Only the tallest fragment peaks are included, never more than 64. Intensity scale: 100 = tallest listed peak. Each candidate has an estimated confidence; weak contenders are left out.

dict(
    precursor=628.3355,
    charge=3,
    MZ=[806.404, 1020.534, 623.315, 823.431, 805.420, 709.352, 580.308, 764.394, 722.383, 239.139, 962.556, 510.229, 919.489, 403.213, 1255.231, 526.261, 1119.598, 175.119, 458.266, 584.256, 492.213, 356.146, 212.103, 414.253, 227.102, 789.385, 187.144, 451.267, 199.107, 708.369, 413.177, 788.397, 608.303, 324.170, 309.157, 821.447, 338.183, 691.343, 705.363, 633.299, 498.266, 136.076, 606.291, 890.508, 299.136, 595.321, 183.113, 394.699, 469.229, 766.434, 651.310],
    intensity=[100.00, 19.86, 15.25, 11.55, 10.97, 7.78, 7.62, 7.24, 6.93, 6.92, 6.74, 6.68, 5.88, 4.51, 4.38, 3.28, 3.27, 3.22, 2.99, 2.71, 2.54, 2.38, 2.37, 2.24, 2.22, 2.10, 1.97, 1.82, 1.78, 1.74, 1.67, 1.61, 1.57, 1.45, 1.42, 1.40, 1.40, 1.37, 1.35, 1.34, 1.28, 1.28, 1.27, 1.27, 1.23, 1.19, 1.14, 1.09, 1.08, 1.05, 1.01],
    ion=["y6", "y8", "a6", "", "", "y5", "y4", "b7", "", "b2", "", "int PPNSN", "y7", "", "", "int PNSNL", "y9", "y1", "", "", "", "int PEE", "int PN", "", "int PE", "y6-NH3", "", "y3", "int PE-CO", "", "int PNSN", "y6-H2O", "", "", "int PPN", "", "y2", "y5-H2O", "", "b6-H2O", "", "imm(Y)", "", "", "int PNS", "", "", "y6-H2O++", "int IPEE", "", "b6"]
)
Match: (fo)-IPPNSNLVTIPEEIYR [fairly confident, 85%]; or something unlisted [doubtful, 15%]
Modifications: formylation on the N-terminus
Chemical formula: C85H135N21O27
Calculated mass: 1881.9836 Da
Explained intensity: 75%
Cleavages seen: 11 of 15
Stretches of unproven order: I1-P2, P3-N6

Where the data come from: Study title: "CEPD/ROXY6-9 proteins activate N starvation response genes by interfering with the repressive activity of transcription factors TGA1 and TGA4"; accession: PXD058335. Material from Arabidopsis thaliana was analysed. Conditions of this sample: strain: Col-0; material: root; treatment: biotin 150 µM, 1 h; extract: streptavidin pull-down of biotinylated proteins. The proteins had been digested by trypsin. Spectra were acquired on Q Exactive HF. The peak lists were processed by MaxQuant, which moves fragments of known charge to their 1+ m/z.